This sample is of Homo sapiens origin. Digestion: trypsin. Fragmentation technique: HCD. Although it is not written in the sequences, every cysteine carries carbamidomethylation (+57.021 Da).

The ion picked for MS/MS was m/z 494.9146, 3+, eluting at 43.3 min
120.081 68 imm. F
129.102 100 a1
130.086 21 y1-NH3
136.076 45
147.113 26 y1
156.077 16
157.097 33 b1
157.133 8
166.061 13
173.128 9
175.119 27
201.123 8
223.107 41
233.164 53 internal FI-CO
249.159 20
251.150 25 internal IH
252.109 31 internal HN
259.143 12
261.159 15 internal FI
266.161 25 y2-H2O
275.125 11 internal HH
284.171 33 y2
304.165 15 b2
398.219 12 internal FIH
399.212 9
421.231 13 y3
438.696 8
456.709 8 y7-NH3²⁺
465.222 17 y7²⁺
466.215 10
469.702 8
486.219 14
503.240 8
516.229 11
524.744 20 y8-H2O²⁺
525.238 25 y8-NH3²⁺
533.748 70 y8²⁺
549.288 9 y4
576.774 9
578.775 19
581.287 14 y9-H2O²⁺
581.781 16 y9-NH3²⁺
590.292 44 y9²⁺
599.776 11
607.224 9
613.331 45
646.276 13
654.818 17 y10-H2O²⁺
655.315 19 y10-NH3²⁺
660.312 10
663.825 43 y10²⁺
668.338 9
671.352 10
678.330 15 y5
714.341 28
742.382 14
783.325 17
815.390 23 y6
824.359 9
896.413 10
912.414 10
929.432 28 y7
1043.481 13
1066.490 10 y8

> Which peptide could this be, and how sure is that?
- (+43.01)-LFIHNHEQHHK, probability 0.99

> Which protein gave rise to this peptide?
Procollagen-lysine,2-oxoglutarate 5-dioxygenase 1 (PLOD1, Q02809), residues 320 to 330.

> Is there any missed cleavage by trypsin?
None.